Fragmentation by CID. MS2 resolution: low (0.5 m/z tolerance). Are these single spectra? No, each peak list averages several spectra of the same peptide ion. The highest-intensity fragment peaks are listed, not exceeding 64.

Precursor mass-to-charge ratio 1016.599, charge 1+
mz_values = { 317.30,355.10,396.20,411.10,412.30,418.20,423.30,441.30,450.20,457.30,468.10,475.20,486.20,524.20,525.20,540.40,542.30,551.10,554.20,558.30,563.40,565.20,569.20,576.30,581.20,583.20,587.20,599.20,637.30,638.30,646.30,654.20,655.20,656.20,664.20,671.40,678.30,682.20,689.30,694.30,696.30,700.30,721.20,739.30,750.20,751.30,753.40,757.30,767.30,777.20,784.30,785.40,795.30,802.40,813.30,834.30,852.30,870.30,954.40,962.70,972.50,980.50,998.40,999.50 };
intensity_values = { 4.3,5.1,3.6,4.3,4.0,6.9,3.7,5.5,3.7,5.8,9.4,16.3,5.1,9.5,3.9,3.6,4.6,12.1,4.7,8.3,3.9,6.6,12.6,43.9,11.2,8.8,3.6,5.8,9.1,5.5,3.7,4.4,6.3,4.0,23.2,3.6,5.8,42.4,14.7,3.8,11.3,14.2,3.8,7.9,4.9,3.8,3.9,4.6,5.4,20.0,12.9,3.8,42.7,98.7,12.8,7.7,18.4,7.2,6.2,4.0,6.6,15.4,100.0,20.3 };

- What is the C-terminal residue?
  Lysine (K).

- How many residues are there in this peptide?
  Number of residues: 10.

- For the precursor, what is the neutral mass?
  From (m/z − 1.00728) × 1 we get 1015.592 Da.

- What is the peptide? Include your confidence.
  VDIITGTLGK
Probability correct: 0.99
Other candidates: none close

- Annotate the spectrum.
  998.40 -> p-18, 802.40 -> y8, 576.30 -> y6, 795.30 -> b8-18, 682.20 -> b7-18, 852.30 -> b9-18, 475.20 -> y5, 689.30 -> y7, 700.30 -> b7, 813.30 -> b8, 581.20 -> b6-18, 524.20 -> b5-18, 558.30 -> y6-18, 525.20 -> b5-18+i

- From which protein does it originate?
  2-amino-3-ketobutyrate coenzyme A ligase (kbl, P0AB77), residues 235 to 244.

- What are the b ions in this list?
  b7 and b8.

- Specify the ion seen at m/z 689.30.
  m/z 689.30 is y7: the last 7 residues (ITGTLGK), charge 1+.